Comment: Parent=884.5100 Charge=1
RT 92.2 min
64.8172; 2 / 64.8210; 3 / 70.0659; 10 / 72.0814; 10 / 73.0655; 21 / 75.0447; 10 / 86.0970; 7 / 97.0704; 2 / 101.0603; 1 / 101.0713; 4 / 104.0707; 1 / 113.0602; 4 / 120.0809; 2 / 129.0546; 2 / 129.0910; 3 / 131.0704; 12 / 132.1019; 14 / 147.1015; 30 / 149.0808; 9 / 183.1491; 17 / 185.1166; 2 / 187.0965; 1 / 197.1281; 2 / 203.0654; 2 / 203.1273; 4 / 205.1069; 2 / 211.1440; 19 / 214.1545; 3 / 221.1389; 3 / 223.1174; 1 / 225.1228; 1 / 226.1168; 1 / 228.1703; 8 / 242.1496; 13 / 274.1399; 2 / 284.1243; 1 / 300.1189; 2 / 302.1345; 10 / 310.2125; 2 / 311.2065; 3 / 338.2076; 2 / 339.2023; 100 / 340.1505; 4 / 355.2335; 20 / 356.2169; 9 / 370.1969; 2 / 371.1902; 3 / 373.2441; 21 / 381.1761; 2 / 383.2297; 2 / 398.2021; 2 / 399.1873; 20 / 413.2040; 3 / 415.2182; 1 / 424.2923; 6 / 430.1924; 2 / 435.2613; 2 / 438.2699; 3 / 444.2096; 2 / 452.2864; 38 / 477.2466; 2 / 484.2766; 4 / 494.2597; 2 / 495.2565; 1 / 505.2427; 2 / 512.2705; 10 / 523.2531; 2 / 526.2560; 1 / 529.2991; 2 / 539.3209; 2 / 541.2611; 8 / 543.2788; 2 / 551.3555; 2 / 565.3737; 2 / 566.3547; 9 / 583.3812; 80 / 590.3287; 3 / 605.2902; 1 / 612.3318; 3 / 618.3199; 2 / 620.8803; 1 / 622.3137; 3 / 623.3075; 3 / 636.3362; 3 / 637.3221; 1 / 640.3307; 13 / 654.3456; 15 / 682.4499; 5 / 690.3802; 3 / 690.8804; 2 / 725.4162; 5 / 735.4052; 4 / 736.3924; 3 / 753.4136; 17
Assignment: SDVPIQLL (very strong)
Precursor error: +1.4 ppm; Bonds covered: 6 of 7; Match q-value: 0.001; Protein: Rho guanine nucleotide exchange factor 18 (ARHGEF18, Q6ZSZ5); Order taken from the database: S1-D2
Interpreted peaks:
m/z 70.0659: Imm-P
m/z 72.0814: Imm-V
m/z 86.0970: Imm-L/I
m/z 101.0713: Imm-Q
m/z 132.1019: y1+
m/z 203.0654: b2+
m/z 274.1399: a3+
m/z 302.1345: b3+
m/z 310.2125: int VPI
m/z 339.2023: int PIQ
m/z 355.2335: y3-H2O+
m/z 371.1902: a4+
m/z 373.2441: y3+
m/z 381.1761: b4-H2O+
m/z 399.1873: b4+
m/z 438.2699: int VPIQ
m/z 452.2864: int PIQL
m/z 484.2766: a5+
m/z 494.2597: b5-H2O+
m/z 512.2705: b5+
m/z 566.3547: y5-NH3+
m/z 583.3812: y5+
m/z 612.3318: a6+
m/z 622.3137: b6-H2O+
m/z 623.3075: b6-NH3+
m/z 640.3307: b6+
m/z 682.4499: y6+
m/z 725.4162: a7+
m/z 735.4052: b7-H2O+
m/z 736.3924: b7-NH3+
m/z 753.4136: b7+

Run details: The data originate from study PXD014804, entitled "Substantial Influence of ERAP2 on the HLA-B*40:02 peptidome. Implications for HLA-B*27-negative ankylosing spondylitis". Source organism: Homo sapiens. Conditions of this sample: strain: HMy2.C1R transfected with HLA-B*40:02; material: B lymphoblastoid cells; extract: HLA class I-bound peptides (W6/32 immunoaffinity, acid elution). Protease treatment was omitted before the peptides were measured. The spectra come from Q Exactive, and fragmentation was by HCD.